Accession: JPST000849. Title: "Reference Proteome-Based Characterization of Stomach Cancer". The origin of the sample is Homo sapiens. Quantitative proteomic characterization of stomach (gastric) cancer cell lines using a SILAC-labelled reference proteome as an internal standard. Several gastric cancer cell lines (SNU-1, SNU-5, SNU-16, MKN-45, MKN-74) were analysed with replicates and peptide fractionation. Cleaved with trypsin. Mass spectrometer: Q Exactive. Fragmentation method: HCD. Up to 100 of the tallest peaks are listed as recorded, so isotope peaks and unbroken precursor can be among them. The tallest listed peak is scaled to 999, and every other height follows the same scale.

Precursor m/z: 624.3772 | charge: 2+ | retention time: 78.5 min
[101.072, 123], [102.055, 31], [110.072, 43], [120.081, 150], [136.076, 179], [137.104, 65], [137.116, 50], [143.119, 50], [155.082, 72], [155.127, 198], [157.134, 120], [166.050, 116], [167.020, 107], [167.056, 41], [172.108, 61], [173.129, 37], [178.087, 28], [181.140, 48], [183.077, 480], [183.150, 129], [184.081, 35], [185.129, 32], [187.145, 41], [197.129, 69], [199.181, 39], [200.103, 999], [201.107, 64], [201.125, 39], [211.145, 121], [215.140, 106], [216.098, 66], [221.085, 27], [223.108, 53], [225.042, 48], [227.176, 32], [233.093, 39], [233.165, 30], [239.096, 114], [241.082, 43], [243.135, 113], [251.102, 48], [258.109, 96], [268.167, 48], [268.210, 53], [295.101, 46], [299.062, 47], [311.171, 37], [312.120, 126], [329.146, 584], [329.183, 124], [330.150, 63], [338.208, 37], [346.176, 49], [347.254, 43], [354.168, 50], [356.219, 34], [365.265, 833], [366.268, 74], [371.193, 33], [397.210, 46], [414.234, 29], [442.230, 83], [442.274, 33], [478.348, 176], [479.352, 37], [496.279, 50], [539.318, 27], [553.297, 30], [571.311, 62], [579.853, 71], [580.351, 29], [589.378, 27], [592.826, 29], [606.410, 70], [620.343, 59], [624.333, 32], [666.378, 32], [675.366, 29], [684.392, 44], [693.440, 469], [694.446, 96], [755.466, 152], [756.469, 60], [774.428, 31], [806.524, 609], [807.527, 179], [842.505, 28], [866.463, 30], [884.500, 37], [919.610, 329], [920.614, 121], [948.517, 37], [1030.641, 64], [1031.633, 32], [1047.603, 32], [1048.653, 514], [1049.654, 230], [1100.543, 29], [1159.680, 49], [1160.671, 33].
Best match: AQEILSQLPIK[+8.0142]
Estimated probability: 99%
Alternative assignments: none close
Modifications: a heavy SILAC label on K11 | Theoretical neutral mass: 1246.7376 Da | Explained intensity: 75% | Bond coverage: 9 of 10 | Protein's organism: Homo sapiens
Peak identities:
ion	m/z
immonium Q	101.072
immonium E	102.055
y1-18	137.116
y1	155.127
a2	172.108
internal LS-28	173.129
b2-17	183.077
internal LP-28	183.150
b2-17 isotope	184.081
internal IL-28	199.181
b2	200.103
b2 isotope	201.107
internal LS	201.125
internal LP	211.145
internal EI-28	215.140
internal SQ	216.098
internal IL	227.176
internal EI	243.135
internal QE	258.109
y2	268.210
internal LSQ-18	311.171
b3-17	312.120
b3	329.146
internal LSQ	329.183
b3 isotope	330.150
internal EIL-18	338.208
y3-18	347.254
internal EIL	356.219
y3	365.265
y3 isotope	366.268
internal QEI	371.193
a4	414.234
b4	442.230
y4	478.348
y4 isotope	479.352
y10-18(2+)	579.853
y10-18(2+) isotope	580.351
y5-17	589.378
y5	606.410
y6	693.440
y6 isotope	694.446
y7	806.524
y7 isotope	807.527
b8-17	866.463
y8	919.610
y8 isotope	920.614
y9-18	1030.641
y9	1048.653
y9 isotope	1049.654
y10-17	1159.680